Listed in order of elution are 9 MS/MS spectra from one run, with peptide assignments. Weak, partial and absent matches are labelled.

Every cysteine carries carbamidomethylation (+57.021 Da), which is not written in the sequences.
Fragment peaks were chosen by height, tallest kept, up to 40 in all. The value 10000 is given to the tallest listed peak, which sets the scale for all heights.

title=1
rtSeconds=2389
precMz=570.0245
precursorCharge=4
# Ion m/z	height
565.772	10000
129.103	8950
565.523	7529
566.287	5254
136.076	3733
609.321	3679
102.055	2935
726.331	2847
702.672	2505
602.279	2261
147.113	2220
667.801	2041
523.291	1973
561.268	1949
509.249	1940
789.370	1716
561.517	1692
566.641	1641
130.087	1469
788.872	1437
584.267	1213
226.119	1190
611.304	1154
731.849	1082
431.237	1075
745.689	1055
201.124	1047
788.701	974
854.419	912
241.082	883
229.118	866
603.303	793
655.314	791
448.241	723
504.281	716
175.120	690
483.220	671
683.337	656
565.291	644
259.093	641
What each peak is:
m/z 102.06: a1
m/z 129.10: y1-18
m/z 130.09: y1-17
m/z 136.08: Y immonium
m/z 147.11: y1
m/z 201.12: internal-TV
m/z 448.24: y4
m/z 483.22: b5-18
m/z 509.25: y8^2
m/z 565.52: prec-18^4
m/z 565.77: prec-17^4
m/z 584.27: b6-18
m/z 602.28: b6
m/z 611.30: y5
m/z 667.80: y11^2
m/z 683.34: b7-18
m/z 726.33: y6
m/z 731.85: y12^2
m/z 788.87: y13^2
m/z 789.37: y13^2 M+1
m/z 854.42: y7
Match: EGKDATVNKMGEYKDYTAEK (near certain, 99%)

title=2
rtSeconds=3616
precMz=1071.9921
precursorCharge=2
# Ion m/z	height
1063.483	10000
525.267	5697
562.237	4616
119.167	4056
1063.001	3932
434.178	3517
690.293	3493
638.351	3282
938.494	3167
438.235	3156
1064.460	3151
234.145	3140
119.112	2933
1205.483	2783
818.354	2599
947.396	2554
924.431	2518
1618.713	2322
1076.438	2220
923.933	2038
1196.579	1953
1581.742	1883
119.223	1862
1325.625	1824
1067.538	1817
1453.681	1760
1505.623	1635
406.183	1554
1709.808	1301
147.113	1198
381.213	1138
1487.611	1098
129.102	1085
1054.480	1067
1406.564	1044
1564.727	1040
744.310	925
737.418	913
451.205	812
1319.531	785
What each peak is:
m/z 129.10: y1-18
m/z 147.11: y1
m/z 234.15: y2
m/z 381.21: y3
m/z 406.18: a4
m/z 434.18: b4
m/z 438.24: y4
m/z 451.21: internal-GQHQ
m/z 525.27: y5
m/z 562.24: b5
m/z 638.35: y6
m/z 690.29: b6
m/z 737.42: y7
m/z 744.31: b14-18^2
m/z 818.35: b7
m/z 923.93: y17^2
m/z 924.43: y17^2 M+1
m/z 938.49: y10
m/z 947.40: b8
m/z 1063.48: prec-17^2
m/z 1067.54: y11
m/z 1076.44: b9
m/z 1196.58: y12
m/z 1205.48: b10
m/z 1319.53: b12
m/z 1325.63: y13
m/z 1406.56: b13
m/z 1453.68: y14
m/z 1487.61: b14-18
m/z 1505.62: b14
m/z 1564.73: y15-17
m/z 1581.74: y15
m/z 1618.71: b15
m/z 1709.81: y16
Match: [-17.0265]-QGQHQQQEEEGGSVLSGFSK (near certain, 99%)

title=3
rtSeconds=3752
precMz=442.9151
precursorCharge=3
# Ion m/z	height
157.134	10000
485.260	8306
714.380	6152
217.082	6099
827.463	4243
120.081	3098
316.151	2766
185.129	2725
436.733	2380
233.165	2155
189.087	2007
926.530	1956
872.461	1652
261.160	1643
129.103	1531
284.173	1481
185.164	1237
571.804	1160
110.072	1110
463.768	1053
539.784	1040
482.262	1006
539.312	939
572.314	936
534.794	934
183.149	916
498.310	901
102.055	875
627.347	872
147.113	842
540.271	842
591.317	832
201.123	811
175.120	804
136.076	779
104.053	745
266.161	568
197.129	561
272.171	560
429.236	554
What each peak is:
m/z 102.06: E immonium
m/z 110.07: H immonium
m/z 129.10: y1-18
m/z 147.11: y1
m/z 157.13: a2
m/z 185.13: b2
m/z 189.09: internal-SE-28
m/z 201.12: internal-LS
m/z 217.08: internal-SE
m/z 266.16: y2-18
m/z 284.17: y2
m/z 316.15: internal-SEV
m/z 429.24: internal-LSEV
m/z 463.77: y8^2
m/z 482.26: b5-18
m/z 498.31: y4
m/z 571.80: y10^2
m/z 627.35: y5
m/z 714.38: y6
m/z 827.46: y7
m/z 926.53: y8
Match: ALSEVISETLHK (near certain, 99%)

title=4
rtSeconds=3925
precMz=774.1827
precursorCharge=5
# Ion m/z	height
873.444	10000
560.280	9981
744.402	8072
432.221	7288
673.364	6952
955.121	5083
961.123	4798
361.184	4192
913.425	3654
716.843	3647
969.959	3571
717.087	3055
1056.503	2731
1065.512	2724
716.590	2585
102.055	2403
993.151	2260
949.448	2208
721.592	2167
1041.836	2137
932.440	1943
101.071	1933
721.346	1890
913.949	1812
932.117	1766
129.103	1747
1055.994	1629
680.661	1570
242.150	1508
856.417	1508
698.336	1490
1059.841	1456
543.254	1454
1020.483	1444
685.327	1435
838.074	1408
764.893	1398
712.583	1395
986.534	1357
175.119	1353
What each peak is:
m/z 101.07: Q immonium
m/z 102.06: E immonium
m/z 175.12: y1
m/z 242.15: internal-LQ
m/z 361.18: y3
m/z 432.22: y4
m/z 543.25: y5-17
m/z 560.28: y5
m/z 673.36: y6
m/z 680.66: b18^3
m/z 744.40: y7
m/z 838.07: b23^3
m/z 856.42: y8-17
m/z 873.44: y8
m/z 913.43: b16^2
m/z 932.12: b26^3
m/z 949.45: b8-18
m/z 961.12: b27^3
m/z 969.96: b17^2
m/z 986.53: y9
m/z 1020.48: b18^2
m/z 1041.84: b29^3
m/z 1055.99: b19^2
m/z 1056.50: b19^2 M+1
m/z 1065.51: b30^3
Match: MATHFEHLAEQAKESDITAGKDTPQGSIEALQAGER (very likely, 90%)

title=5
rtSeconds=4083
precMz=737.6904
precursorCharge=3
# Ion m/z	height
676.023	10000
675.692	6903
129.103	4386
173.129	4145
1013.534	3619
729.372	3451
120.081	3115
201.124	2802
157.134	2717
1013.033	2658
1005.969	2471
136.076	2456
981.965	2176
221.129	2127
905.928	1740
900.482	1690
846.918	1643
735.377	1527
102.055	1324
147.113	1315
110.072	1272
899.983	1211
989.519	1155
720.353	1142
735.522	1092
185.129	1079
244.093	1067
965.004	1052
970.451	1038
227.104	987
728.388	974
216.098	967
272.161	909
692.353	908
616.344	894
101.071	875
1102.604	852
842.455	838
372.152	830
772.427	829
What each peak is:
m/z 102.06: E immonium
m/z 120.08: F immonium
m/z 129.10: y1-18
m/z 147.11: y1
m/z 173.13: a2
m/z 201.12: b2
m/z 272.16: b3
m/z 905.93: y17^2
m/z 970.45: y18^2
m/z 1005.97: y19^2
Match: SLAEGESVEFAIESESDGRAK (toss-up, 60%)

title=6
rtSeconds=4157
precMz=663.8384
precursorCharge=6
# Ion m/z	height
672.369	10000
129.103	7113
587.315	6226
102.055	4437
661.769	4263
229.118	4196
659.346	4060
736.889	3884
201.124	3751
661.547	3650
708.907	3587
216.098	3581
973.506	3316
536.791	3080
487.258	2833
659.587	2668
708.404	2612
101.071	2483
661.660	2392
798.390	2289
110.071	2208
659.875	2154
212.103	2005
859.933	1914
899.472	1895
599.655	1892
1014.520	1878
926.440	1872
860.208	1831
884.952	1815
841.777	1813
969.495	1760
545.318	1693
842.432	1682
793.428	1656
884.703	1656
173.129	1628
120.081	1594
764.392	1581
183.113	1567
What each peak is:
m/z 101.07: Q immonium
m/z 102.06: E immonium
m/z 110.07: H immonium
m/z 201.12: a2
m/z 212.10: internal-PN
m/z 216.10: internal-SQ
m/z 229.12: b2
m/z 487.26: y8^2
m/z 536.79: y9^2
m/z 545.32: y4
m/z 587.32: y10^2
m/z 599.66: y16^3
m/z 672.37: y12^2
m/z 736.89: y13^2
m/z 793.43: y14^2
m/z 798.39: b21^3
m/z 973.51: y8
Match: LDSQVYGDHTSQITKEHLEPNLEGLTVDEAIQNKR (very likely, 90%)

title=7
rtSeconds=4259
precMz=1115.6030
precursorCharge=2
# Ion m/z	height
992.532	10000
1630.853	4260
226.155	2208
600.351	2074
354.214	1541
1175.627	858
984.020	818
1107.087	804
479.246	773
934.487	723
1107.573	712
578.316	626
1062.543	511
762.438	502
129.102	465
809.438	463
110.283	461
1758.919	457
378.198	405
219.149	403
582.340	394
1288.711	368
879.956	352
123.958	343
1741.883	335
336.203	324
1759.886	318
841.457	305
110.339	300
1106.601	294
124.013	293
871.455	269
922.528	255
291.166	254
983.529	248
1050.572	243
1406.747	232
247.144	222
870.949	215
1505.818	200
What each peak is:
m/z 129.10: y1-18
m/z 219.15: a2
m/z 226.16: internal-PK
m/z 247.14: b2
m/z 291.17: y3
m/z 354.21: internal-PKQ
m/z 378.20: y4
m/z 479.25: y5
m/z 578.32: y6
m/z 582.34: b5-18
m/z 600.35: b5
m/z 762.44: y8
m/z 870.95: y17-18^2
m/z 871.46: y17-18^2 M+1
m/z 879.96: y17^2
m/z 934.49: y10
m/z 983.53: y19-18^2
m/z 984.02: y19-17^2
m/z 992.53: y19^2
m/z 1062.54: y11
m/z 1106.60: prec-18^2
m/z 1107.09: prec-17^2
m/z 1175.63: y12
m/z 1288.71: y13
m/z 1630.85: y16
m/z 1741.88: y17-17
m/z 1758.92: y17
Match: FVPKQPNMILQGDAIVTSSGK (near certain, 99%)

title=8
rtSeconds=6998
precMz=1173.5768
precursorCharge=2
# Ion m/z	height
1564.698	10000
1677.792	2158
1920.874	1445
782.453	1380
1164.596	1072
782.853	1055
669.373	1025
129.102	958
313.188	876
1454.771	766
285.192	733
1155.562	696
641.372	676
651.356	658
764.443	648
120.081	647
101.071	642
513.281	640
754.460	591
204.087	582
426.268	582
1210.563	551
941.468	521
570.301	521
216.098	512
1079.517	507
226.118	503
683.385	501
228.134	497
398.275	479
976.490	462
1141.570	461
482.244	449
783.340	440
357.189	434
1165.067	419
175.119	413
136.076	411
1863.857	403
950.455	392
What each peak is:
m/z 101.07: Q immonium
m/z 129.10: a2
m/z 175.12: y1
m/z 285.19: a4
m/z 313.19: b4
m/z 398.28: a5
m/z 426.27: b5
m/z 651.36: b7-18
m/z 669.37: b7
m/z 754.46: a8
m/z 764.44: b8-18
m/z 782.45: b8
m/z 782.85: y13^2
m/z 950.46: y8
m/z 1079.52: y9
m/z 1165.07: prec-17^2
m/z 1210.56: y10
m/z 1564.70: y13
m/z 1677.79: y14
m/z 1863.86: y15
m/z 1920.87: y16
Match: GVGVIGWLPEQMETAEETLMR (very likely, 90%)

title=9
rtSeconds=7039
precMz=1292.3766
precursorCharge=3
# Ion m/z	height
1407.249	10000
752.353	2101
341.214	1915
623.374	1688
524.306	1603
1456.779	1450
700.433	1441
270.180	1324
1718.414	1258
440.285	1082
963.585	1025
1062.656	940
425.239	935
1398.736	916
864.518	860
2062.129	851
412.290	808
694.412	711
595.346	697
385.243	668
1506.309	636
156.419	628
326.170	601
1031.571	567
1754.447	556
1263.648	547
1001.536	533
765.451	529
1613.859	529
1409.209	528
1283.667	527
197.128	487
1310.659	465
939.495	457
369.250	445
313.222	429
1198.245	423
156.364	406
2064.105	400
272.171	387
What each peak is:
m/z 197.13: internal-VP
m/z 270.18: b3
m/z 326.17: internal-PID
m/z 369.25: b4
m/z 412.29: a5
m/z 425.24: internal-PIDV
m/z 440.29: b5
m/z 524.31: internal-PIDVV
m/z 623.37: internal-PIDVVV
m/z 700.43: y6
m/z 765.45: b8
m/z 864.52: b9
m/z 963.59: b10
m/z 1031.57: y18^2
m/z 1062.66: b11
m/z 1398.74: y26-17^2
m/z 1407.25: y26^2
m/z 1456.78: y27^2
m/z 1506.31: y28^2
m/z 1718.41: y32^2
m/z 2062.13: y18
Match: VGLVAPIDVVVPPGNTGLDPSQTSFFQVLNIPTKINK (very likely, 90%)

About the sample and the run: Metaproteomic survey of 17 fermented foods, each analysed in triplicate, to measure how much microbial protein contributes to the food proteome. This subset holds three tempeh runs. Experimental condition: material: tempeh; extract: SDS lysate, S-Trap tryptic peptides. Digested with trypsin. Spectra were recorded on Orbitrap Exploris 480 using HCD fragmentation.